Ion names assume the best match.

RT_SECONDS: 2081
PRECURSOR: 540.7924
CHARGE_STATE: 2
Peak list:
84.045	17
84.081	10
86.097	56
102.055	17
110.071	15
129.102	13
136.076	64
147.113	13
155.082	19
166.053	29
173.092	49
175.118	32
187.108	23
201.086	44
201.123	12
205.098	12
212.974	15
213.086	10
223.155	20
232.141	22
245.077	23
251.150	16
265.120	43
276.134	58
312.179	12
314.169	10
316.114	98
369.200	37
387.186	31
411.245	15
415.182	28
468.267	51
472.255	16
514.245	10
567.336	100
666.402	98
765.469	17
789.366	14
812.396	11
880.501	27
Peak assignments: 175.12 y1+; 232.14 y2+; 369.20 y3+; 468.27 y4+; 567.34 y5+; 666.40 y6+; 765.47 y7+; 880.50 y8+; 201.09 b2+; 316.11 b3+; 415.18 b4+; 514.25 b5+; 173.09 a2+; 387.19 a4+; 245.08 ED internal; 314.17 DVV internal; 84.05 immonium E-H2O; 102.06 immonium E; 110.07 immonium H
Proposed sequence: AEDVVVVHGR (confidence 99%)
Mods: none
Formula: C46H77N15O15
Precursor error: -2.0 ppm
Bond coverage: 8 of 9
Source protein: Acetyl-CoA acyltransferase 1 (ACAA1, Q3ZC41)
Protein's organism: Bos taurus
Specificity: one end was not made by the enzyme

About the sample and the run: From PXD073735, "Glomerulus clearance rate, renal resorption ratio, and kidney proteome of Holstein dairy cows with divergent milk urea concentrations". The analysed material came from Bos taurus. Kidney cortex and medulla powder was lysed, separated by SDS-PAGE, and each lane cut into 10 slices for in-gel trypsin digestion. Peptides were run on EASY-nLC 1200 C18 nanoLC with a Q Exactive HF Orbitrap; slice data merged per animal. Conditions of this sample: strain: German Holstein; material: kidney cortex and medulla; medium: total mixed ration, 15% crude protein. The protease here was trypsin. Measurements were performed with Q Exactive HF as the instrument.